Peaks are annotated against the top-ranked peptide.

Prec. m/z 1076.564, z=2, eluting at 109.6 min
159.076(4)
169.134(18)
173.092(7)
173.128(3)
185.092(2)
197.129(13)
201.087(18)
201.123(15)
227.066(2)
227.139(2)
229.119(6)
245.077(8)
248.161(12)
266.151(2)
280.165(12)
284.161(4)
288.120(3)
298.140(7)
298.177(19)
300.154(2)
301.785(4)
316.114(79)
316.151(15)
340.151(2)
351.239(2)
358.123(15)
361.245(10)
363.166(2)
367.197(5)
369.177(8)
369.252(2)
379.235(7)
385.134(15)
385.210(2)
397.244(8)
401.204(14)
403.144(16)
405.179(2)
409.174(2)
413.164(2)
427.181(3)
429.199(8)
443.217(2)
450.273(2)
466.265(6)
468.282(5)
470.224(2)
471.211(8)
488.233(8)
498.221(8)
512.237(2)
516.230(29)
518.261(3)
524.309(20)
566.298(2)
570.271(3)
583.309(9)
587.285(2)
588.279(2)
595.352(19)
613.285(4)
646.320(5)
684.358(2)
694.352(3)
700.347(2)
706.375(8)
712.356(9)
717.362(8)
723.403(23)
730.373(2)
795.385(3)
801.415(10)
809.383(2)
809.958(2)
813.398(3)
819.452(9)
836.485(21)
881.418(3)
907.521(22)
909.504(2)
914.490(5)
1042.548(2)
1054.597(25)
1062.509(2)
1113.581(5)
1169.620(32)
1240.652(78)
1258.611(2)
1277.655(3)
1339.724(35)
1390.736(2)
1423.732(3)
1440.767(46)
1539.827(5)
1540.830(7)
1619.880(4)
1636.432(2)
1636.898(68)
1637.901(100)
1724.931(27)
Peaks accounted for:
1637.901 → y15 iso1
316.114 → b3
1240.652 → y11
1636.898 → y15
1440.767 → y13
1339.724 → y12
1169.620 → y10
516.230 → b5
1054.597 → y9
723.403 → y6
907.521 → y8
836.485 → y7
524.309 → y4
595.352 → y5
298.177 → int(LSP)
201.087 → b2
169.134 → int(PV-28)
201.123 → int(LS)
316.151 → int(DLS)
401.204 → a4
197.129 → int(PV)
248.161 → y2
280.165 → int(LSP-18)
361.245 → y3
583.309 → int(PVTVAD)
712.356 → b7
819.452 → y7-17
498.221 → b5-18
706.375 → y6-17
397.244 → int(LSPV)
488.233 → a5
429.199 → b4
245.077 → int(ED)
298.140 → int(DLS-18)
173.092 → a2
1540.830 → y14 iso1
229.119 → int(DL)
468.282 → int(PVTVA)
1539.827 → y14
284.161 → int(SPV)
613.285 → b6
1619.880 → y15-17
288.120 → a3
795.385 → b8-18
173.128 → int(LS-28)
813.398 → b8
1423.732 → y13-17
684.358 → a7
385.210 → int(SPVT)
185.092 → int(SP)
363.166 → int(QAY)
266.151 → int(SPV-18)
227.066 → int(ED-18)
405.179 → int(ADFA)
Best hit: AEDLSPVTVADFAIQAYLTK 99%
Elemental formula: C98H154N22O32 | Theoretical neutral mass: 2151.1100 Da | Share of listed intensity explained: 81% | Organism: Sordaria macrospora | Measured neutral mass: 2151.113 Da

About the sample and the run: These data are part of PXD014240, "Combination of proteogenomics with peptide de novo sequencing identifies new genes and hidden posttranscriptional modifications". The sample originates from Sordaria macrospora. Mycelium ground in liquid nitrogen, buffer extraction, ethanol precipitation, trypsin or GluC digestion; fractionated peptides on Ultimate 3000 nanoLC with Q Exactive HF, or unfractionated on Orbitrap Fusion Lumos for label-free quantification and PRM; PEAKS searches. Experimental condition: strain: R19027 (wild type); genotype: wild type; genome: PRJNA391581; material: mycelium; time: 7 days; medium: BMM liquid medium; method: trypsin digestion, pH 8. The peptides come from proteins digested with trypsin.